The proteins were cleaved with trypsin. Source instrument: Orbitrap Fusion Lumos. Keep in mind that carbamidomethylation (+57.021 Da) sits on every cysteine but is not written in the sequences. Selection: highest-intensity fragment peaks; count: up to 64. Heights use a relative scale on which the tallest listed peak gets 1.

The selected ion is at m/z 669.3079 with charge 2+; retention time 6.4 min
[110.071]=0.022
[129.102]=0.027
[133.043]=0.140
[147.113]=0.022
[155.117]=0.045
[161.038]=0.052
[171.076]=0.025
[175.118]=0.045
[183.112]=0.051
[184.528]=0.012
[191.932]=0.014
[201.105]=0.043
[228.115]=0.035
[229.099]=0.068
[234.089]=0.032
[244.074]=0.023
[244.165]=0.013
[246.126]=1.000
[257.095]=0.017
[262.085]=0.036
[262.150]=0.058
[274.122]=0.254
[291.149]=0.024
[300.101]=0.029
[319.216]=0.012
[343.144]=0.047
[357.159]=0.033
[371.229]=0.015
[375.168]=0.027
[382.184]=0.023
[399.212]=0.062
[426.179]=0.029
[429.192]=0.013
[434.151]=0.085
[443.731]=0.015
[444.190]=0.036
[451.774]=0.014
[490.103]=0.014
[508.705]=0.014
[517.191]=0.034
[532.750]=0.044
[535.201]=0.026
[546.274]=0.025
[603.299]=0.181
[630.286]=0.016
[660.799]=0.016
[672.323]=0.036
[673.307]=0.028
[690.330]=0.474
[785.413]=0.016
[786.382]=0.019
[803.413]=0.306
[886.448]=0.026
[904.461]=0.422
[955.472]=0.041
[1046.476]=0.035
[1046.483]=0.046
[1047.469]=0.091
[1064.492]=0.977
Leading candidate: CICTLSGFHSR
ID confidence: near certain, 99%
Modifications: only the fixed ones
Mass error: -0.3 ppm
Bonds covered: 9 of 10
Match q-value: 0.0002
Matched peaks: 110.071 is immonium H; 133.043 is a1; 175.118 is y1; 234.089 is CT-CO internal; 244.074 is CT-H2O internal; 246.126 is a2; 262.085 is CT internal; 262.150 is y2; 274.122 is b2; 357.159 is ICT-H2O internal; 375.168 is ICT internal; 382.184 is y3-NH3; 399.212 is y3; 434.151 is b3; 443.731 is y8-H2O^2; 517.191 is b4-H2O; 532.750 is y9^2; 535.201 is b4; 546.274 is y4; 603.299 is y5; 660.799 is precursor-NH3^2; 672.323 is y6-H2O; 673.307 is y6-NH3; 690.330 is y6; 786.382 is y7-NH3; 803.413 is y7; 886.448 is y8-H2O; 904.461 is y8; 1046.483 is y9-H2O; 1047.469 is y9-NH3; 1064.492 is y9